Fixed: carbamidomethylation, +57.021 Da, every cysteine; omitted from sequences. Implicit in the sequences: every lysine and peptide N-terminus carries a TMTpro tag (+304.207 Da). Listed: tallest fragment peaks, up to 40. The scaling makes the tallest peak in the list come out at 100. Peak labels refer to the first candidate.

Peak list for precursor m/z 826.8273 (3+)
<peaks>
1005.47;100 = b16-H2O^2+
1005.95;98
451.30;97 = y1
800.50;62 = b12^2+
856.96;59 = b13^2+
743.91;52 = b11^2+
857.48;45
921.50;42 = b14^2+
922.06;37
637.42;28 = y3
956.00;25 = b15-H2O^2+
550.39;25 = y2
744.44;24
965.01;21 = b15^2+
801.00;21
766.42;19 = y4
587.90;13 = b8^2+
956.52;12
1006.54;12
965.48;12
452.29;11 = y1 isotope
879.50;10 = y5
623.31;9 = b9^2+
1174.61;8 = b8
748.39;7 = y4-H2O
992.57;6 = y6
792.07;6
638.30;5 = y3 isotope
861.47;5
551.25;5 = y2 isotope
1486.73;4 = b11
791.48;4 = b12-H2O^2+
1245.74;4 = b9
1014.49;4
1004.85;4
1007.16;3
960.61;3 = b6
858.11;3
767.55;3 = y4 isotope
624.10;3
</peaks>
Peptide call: ESLQVVDVAQLLLESVK - very high, 99%
Modified residues: only the fixed ones; Molecular formula: C99[13C]14H194N22[15N]4O34; Calculated mass: 2477.4602 Da; Precursor error: -0.0 ppm; Explained intensity: 68%; Bonds covered: 9 of 16; Order not fixed by the main ion series: E1-V6, D7-V8, Q10-L11

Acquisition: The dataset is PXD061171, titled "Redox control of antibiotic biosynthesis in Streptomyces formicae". Sampled organism(s): Streptomyces formicae. The sample: material: whole-cell biomass; medium: SFM agar; time: 5 days growth. The proteins were cleaved with trypsin. Fragment spectra were generated by CID and measured on Orbitrap Eclipse. Low-resolution MS/MS; allow 0.5 m/z on fragment masses.